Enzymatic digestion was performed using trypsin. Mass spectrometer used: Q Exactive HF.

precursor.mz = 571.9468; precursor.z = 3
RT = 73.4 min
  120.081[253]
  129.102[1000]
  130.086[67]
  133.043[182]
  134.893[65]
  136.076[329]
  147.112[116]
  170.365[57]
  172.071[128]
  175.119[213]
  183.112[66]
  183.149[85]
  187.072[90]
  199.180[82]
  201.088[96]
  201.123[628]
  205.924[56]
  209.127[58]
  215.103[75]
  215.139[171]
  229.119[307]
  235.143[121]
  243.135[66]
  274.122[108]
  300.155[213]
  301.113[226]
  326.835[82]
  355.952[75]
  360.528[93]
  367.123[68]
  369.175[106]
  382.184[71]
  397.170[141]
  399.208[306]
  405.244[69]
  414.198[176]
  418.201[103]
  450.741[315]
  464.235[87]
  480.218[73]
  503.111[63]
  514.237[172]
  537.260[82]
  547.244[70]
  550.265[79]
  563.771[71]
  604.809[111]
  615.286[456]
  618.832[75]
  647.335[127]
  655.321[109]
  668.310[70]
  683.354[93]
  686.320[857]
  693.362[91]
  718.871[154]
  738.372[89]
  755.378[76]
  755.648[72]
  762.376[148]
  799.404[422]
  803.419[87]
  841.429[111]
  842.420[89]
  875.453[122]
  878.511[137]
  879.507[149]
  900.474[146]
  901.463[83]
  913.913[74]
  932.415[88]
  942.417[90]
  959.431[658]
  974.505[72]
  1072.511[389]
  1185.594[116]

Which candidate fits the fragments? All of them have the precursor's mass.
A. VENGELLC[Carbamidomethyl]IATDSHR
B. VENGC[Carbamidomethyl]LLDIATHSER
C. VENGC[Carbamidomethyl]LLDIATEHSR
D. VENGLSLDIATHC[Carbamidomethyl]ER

A, which is VENGELLC[Carbamidomethyl]IATDSHR. Matched b and y ion counts: 11 for A, 2 for B, 3 for C and 2 for D.

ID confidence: 0.99
What each peak is: C(cam) immonium (133.043); y1 (175.119); a2 (201.123); b2 (229.119); internal-GEL (300.155); internal-ENG (301.113); y3-NH3 (382.184); y3 (399.208); internal-NGEL (414.198); y8²⁺ (480.218); y4 (514.237); y5 (615.286); y6-H2O (668.310); y6 (686.320); b7-NH3 (738.372); y7 (799.404); y8-NH3 (942.417); y8 (959.431); y9 (1072.511); y10 (1185.594)